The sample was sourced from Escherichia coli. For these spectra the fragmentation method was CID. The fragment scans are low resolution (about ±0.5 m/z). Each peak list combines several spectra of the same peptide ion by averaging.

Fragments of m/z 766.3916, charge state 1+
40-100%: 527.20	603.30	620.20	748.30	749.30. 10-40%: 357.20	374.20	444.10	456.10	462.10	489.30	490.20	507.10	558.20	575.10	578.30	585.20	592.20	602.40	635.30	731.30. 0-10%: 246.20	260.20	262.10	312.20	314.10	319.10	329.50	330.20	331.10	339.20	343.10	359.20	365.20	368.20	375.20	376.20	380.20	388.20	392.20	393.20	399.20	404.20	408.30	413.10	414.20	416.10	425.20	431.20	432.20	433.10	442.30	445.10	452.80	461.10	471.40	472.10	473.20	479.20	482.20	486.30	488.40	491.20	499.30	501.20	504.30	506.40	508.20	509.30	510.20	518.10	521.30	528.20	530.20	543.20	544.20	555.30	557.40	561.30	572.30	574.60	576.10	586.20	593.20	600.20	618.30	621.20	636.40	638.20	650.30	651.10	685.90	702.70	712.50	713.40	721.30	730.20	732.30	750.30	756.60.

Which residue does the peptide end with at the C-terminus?
That is lysine (K).

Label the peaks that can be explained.
620.20 b6+
748.30 parent-H2O+
578.30 y5+
507.10 b5+
374.20 y3+
592.20 a6+
357.20 y3-NH3+
635.30 y6+
508.20 b5+ isotope
621.20 b6+ isotope
375.20 y3+ isotope
636.40 y6+ isotope

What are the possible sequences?
MGGFNLK
Posterior probability: 0.99

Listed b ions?
b5 and b6.

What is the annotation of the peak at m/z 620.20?
m/z 620.20 corresponds to b6+, i.e. the first 6 residues (MGGFNL), charge 1+.